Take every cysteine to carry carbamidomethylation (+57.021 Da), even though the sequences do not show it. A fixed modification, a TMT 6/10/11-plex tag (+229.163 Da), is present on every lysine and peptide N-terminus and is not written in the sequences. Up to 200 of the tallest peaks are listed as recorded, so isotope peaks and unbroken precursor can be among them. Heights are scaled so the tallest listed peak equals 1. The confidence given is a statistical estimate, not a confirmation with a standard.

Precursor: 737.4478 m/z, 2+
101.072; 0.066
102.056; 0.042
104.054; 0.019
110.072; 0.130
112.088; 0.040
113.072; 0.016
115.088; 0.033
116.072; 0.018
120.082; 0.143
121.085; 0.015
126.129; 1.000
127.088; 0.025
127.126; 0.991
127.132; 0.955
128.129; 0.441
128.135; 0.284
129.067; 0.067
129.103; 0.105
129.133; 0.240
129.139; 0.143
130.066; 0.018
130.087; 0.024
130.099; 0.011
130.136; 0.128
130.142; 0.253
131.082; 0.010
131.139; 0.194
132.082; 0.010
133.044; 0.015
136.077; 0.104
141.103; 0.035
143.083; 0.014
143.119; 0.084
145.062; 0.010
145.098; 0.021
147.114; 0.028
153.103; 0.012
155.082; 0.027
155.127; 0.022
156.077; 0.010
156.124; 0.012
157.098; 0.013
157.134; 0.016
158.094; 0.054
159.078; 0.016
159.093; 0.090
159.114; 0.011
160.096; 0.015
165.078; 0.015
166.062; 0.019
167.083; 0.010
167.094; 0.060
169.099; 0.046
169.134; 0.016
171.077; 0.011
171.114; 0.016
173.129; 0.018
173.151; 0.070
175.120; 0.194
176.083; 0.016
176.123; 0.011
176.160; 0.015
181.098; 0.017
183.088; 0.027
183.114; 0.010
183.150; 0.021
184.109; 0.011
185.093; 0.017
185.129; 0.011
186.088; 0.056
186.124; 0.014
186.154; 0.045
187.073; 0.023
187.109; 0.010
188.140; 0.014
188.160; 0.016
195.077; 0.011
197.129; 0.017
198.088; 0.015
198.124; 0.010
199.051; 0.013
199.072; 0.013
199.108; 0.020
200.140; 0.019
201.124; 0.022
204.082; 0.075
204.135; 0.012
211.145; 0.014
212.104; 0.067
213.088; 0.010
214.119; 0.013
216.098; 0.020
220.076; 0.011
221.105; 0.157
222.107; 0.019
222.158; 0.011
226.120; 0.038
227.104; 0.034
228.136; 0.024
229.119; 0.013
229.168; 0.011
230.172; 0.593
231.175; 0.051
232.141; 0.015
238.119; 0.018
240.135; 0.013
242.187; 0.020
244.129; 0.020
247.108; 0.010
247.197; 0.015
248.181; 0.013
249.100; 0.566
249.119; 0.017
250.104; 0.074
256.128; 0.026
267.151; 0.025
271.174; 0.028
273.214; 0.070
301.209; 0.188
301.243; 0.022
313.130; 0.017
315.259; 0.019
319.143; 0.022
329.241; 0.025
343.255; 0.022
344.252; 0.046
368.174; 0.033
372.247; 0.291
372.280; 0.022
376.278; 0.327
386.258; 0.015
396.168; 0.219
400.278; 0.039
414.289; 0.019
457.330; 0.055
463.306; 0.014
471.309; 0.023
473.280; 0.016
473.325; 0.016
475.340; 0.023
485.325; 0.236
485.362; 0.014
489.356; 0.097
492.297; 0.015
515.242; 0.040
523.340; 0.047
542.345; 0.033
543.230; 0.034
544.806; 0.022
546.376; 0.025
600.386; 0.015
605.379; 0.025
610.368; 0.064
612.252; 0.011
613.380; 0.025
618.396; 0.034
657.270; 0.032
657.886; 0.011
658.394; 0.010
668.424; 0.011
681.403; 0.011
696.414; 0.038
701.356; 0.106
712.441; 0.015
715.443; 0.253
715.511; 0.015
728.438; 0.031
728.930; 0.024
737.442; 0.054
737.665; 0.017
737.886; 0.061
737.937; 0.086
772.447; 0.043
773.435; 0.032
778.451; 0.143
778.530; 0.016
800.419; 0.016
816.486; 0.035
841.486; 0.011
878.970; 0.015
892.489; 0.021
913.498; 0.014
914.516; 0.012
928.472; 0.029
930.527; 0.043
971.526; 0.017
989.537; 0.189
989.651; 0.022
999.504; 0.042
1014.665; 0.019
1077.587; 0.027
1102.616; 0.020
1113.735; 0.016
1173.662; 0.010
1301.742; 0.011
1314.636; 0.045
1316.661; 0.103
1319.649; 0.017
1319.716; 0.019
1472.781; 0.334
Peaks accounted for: 126.129 tag reporter, 127.126 tag reporter, 127.132 tag reporter, 128.129 tag reporter, 376.278 y(1), 372.247 b(2), 128.135 tag reporter, 130.142 tag reporter, 129.133 tag reporter, 485.325 b(3), 131.139 tag reporter, 989.537 y(7), 301.209 b(1), 120.082 F immonium, 129.139 tag reporter, 778.451 y(5), 130.136 tag reporter, 273.214 a(1), 610.368 y(3), 457.330 a(3), 737.442 prec^2+, 523.340 y(2), 344.252 a(2), 696.414 b(5), 728.438 prec-H2O^2+, 256.128 int(PAS), 728.930 prec-NH3^2+, 892.489 y(6), 1102.616 y(8), 971.526 y(7)-H2O, 121.085 F immonium 13C, 681.403 y(4), 668.424 a(5), 1173.662 y(9)
Top hit: AALPNPASFK, 98%
Chemical formula: C63[13C]8H114N14[15N]2O17 | Bonds covered: 9 of 9 | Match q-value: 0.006 | Species: Cupriavidus necator | Residues the ladder does not order: none

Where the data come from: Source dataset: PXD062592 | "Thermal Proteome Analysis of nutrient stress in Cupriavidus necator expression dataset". Taxon: Cupriavidus necator H16. Sample details: strain: H16; material: cells. The peptides come from proteins digested with trypsin. The experiment used Q Exactive as its mass spectrometer. Fragment m/z values are singly charged equivalents where a charge could be assigned, and as recorded otherwise.